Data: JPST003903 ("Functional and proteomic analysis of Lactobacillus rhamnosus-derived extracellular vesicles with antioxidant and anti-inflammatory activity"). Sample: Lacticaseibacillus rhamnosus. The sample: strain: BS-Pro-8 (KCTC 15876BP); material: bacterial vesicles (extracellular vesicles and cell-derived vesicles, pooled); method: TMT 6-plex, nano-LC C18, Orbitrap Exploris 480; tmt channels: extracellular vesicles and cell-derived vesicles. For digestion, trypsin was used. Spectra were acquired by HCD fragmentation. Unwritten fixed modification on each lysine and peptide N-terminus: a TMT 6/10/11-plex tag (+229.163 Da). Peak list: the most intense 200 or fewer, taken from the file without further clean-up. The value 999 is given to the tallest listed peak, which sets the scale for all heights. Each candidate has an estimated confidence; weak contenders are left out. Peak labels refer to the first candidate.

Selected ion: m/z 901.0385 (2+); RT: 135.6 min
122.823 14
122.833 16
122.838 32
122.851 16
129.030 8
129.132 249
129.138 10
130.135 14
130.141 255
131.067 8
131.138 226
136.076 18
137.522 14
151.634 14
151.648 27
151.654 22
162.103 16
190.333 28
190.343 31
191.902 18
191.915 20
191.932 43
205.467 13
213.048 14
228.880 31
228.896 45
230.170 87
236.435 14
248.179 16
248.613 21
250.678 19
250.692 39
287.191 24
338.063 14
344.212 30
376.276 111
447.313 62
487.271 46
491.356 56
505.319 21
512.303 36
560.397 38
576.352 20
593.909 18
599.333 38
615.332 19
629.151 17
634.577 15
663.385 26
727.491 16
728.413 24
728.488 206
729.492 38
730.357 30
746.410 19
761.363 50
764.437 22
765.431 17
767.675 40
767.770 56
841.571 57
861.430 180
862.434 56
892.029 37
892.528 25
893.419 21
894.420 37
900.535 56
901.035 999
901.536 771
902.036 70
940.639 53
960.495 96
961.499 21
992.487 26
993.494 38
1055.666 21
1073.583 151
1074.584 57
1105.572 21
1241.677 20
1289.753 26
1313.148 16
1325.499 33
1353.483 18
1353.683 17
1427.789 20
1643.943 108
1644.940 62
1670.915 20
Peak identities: 376.276 y1, 447.313 y2, 560.397 y3, 728.488 y5, 841.571 y6, 940.639 y7, 1055.666 y8, 287.191 b1, 344.212 b2, 512.303 b4, 599.333 b5, 746.410 b6, 861.430 b7, 960.495 b8, 1073.583 b9, 1241.677 b11, 892.029 precursor-H2O++, 901.035 precursor++, 230.170 intact tag, 129.132 tag reporter, 129.138 tag reporter, 130.135 tag reporter, 130.141 tag reporter, 131.138 tag reporter, 729.492 y5 isotope, 862.434 b7 isotope, 892.528 precursor-H2O++ isotope, 901.536 precursor++ isotope, 902.036 precursor++ 2nd isotope, 961.499 b8 isotope, 1074.584 b9 isotope
Ranking:
#1 GGPASFDVLPAIAK	99%
Modified residues: only the fixed ones; Molecular formula: C78[13C]8H139N17[15N]2O22; Error: +4.1 ppm; Backbone bonds with an ion: 11 of 13; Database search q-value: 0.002; Measured neutral mass: 1800.062 Da; Cleavage: one end was not made by the enzyme